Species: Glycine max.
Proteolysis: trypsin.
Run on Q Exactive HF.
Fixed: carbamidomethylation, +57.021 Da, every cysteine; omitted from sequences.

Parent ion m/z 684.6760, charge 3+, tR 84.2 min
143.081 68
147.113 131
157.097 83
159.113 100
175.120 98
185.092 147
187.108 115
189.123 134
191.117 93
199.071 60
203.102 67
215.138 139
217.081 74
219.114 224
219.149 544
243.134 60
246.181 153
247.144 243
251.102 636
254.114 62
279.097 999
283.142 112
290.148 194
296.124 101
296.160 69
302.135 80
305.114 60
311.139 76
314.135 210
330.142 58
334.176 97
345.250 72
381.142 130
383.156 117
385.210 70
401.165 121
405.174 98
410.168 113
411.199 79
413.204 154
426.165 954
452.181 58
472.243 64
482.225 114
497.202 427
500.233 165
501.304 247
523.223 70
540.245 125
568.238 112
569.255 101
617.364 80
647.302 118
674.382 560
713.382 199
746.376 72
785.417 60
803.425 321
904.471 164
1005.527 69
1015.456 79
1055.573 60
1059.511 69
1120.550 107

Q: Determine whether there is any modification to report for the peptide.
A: No.

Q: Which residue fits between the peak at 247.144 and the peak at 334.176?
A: Gap: 87.032 | Match: serine (S) | Residue mass: 87.032

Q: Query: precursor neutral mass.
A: Result 2051.006 Da; calc: (m/z − 1.00728) × 3.

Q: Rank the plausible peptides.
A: FVSPSEVSVDTTEGGNTVVK
Estimated probability: 0.99

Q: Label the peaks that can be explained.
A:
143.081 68 unassigned
147.113 131 y1
157.097 83 unassigned
159.113 100 unassigned
175.120 98 unassigned
185.092 147 unassigned
187.108 115 unassigned
189.123 134 unassigned
191.117 93 unassigned
199.071 60 unassigned
203.102 67 unassigned
215.138 139 y4-NH3++
217.081 74 unassigned
219.114 224 unassigned
219.149 544 a2
243.134 60 unassigned
246.181 153 y2
247.144 243 b2
251.102 636 unassigned
254.114 62 unassigned
279.097 999 unassigned
283.142 112 unassigned
290.148 194 unassigned
296.124 101 int PSE-H2O
296.160 69 unassigned
302.135 80 int SVD
305.114 60 unassigned
311.139 76 unassigned
314.135 210 int PSE
330.142 58 int GGNT
334.176 97 b3
345.250 72 y3
381.142 130 unassigned
383.156 117 unassigned
385.210 70 unassigned
401.165 121 int SPSE
405.174 98 unassigned
410.168 113 unassigned
411.199 79 unassigned
413.204 154 int PSEV
426.165 954 unassigned
452.181 58 unassigned
472.243 64 unassigned
482.225 114 unassigned
497.202 427 unassigned
500.233 165 int PSEVS
501.304 247 unassigned
523.223 70 unassigned
540.245 125 unassigned
568.238 112 unassigned
569.255 101 unassigned
617.364 80 y6
647.302 118 b6
674.382 560 y7
713.382 199 unassigned
746.376 72 b7
785.417 60 y8-H2O
803.425 321 y8
904.471 164 y9
1005.527 69 y10
1015.456 79 unassigned
1055.573 60 unassigned
1059.511 69 unassigned
1120.550 107 y11

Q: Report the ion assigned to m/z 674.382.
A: At m/z 674.382: y7, corresponding to the last 7 residues (GGNTVVK), charge 1+.

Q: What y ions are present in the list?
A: y1, y2, y3, y6, y7, y8, y9, y10 and y11.